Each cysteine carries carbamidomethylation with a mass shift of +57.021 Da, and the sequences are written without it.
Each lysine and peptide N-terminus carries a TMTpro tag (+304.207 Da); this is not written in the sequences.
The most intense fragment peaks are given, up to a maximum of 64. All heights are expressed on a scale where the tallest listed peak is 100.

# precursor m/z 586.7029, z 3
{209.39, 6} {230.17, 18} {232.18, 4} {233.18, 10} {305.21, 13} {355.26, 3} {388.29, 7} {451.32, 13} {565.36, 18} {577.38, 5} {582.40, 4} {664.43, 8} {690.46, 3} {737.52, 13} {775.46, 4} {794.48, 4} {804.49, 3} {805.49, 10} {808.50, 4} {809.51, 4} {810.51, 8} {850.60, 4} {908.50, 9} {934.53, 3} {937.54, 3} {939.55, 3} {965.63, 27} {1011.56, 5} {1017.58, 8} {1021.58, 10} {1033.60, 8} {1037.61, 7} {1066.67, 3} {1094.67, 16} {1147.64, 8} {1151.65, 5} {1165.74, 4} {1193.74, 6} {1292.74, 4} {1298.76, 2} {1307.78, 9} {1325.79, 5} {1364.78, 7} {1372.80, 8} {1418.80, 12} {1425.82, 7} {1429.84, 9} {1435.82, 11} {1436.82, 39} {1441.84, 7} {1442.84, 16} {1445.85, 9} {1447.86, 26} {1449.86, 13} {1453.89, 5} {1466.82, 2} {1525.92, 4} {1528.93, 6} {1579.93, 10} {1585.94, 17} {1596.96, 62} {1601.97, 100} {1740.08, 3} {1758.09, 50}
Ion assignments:
451.32,y1
565.36,y2
664.43,y3
908.50,y5
1021.58,y6
737.52,b1
850.60,b2
965.63,b3
1094.67,b4
1193.74,b5
1307.78,b6
775.46,y4-H2O
1066.67,a4
1165.74,a5
1758.09,precursor
305.21,tag ion
Sequence: KIDEVNK 0.99
Formula: C60[13C]21H139N13[15N]6O22 | Monoisotopic mass: 1757.0869 Da | Error: +0.0 ppm | Share of listed intensity explained: 28% | Cleavages seen: 6 of 6 | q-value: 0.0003 | From protein: BAG family molecular chaperone regulator 1 (BAG1, A0A9F2RB54) | Position in protein: 111-117 | Species: Python bivittatus | Precursor neutral mass: 1757.087 Da | Residues whose order the peaks leave open: none

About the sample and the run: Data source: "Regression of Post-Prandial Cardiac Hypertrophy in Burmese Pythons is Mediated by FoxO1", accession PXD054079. The biological source of the sample is Python bivittatus. Recorded for this sample: material: heart ventricle tissue; mixed: pooled feeding timepoints (TMT multiplex). Digestion enzyme: trypsin. Measurements were performed with Q Exactive HF-X as the instrument. The software merged each recognised isotope cluster into one peak at charge 1.